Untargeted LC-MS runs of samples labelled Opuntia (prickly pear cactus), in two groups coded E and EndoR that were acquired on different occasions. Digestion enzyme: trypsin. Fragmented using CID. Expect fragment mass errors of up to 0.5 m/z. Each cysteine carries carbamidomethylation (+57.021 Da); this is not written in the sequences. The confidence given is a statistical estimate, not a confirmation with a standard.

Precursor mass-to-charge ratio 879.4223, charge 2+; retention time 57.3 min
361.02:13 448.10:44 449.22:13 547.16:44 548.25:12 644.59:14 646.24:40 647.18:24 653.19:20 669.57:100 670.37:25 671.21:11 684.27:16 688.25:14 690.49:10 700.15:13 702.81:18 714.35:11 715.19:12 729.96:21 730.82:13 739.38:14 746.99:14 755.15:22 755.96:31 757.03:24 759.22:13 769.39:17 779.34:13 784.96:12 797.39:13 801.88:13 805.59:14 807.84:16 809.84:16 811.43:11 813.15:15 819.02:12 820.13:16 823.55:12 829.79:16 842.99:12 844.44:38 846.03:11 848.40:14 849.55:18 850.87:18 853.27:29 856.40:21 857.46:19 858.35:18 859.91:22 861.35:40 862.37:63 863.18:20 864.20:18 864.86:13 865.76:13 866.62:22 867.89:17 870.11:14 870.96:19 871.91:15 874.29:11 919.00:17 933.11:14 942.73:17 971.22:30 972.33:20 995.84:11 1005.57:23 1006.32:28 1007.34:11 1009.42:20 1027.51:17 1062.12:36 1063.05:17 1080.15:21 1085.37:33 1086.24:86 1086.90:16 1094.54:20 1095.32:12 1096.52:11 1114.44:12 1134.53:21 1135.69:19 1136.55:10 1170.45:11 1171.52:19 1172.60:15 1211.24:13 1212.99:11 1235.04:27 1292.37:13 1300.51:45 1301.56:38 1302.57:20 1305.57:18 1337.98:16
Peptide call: TFSGSGSEMDIVVSSVR
Confidence: secure
Formula: C73H120N20O28S
Calculated monoisotopic mass: 1756.8302 Da
Bond coverage: 8 of 16
Precursor neutral mass: 1756.830 Da
Ion assignments: 361.02 (y_3), 448.10 (y_4), 547.16 (y_5), 646.24 (y_6), 759.22 (y_7), 874.29 (y_8), 1005.57 (y_9), 1134.53 (y_10), 856.40 (y_8-H2O), 449.22 (y_4 M+1), 548.25 (y_5 M+1), 1135.69 (y_10 M+1)